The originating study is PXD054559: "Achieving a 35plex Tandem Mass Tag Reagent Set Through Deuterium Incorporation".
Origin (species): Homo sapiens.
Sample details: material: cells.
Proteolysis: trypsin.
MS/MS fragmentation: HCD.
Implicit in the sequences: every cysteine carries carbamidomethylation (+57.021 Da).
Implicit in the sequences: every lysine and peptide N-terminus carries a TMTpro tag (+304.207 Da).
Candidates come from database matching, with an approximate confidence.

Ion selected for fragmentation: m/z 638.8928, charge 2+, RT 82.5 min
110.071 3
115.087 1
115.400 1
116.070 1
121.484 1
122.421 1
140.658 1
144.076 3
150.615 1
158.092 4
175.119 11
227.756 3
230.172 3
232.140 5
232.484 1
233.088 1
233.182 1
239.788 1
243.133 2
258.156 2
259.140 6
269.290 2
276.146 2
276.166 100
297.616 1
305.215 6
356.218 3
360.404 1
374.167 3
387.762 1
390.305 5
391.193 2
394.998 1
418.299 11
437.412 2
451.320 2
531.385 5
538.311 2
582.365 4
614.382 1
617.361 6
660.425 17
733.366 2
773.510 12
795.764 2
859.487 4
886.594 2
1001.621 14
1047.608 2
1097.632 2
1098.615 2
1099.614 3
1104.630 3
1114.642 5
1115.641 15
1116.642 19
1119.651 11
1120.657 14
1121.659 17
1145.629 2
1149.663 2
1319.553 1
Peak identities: y1 = 175.119; y2 = 276.166; y3 = 391.193; y5 = 617.361; y7 = 859.487; b1 = 418.299; b2 = 531.385; b3 = 660.425; b4 = 773.510; b5 = 886.594; b6 = 1001.621; y1-NH3 = 158.092; y2-H2O = 258.156; y2-NH3 = 259.140; y3-NH3 = 374.167; a1 = 390.305; int. LE = 243.133; int. LEL = 356.218; whole tag = 305.215
Candidate: ILELLDTR
Match probability: 75%
Could also be: anything else 25%